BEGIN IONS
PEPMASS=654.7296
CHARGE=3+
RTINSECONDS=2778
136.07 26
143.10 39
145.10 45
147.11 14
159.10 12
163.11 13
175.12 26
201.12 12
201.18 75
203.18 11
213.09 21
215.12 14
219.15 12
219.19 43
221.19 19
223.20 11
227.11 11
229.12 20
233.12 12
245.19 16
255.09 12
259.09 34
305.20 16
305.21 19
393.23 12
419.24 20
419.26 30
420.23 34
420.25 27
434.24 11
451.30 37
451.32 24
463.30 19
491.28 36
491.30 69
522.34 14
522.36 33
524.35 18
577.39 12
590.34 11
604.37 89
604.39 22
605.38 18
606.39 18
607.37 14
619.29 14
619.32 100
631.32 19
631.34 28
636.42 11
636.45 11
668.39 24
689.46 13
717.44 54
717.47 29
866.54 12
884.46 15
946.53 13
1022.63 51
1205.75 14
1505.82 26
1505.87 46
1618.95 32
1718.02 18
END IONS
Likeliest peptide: [iTRAQ8plex]-N[Deamidated]GLK[iTRAQ8plex]PSELGLVLL [60%]
Neutral mass: 1961.167 Da
Fragment ions: y2 245.19, b1 420.25, b3 590.34, b7 2+ 668.39, b4 1022.63, b9 1505.87, b10 1618.95, b11 1718.02

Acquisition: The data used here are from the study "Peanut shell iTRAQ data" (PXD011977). Organism: Arachis hypogaea. Sample conditions: run type: fraction series; material: shell; extract: high-pH reversed-phase peptide fraction; itraq channels: mixed treatment conditions. Digest: trypsin. What were the spectra measured on? TripleTOF 5600.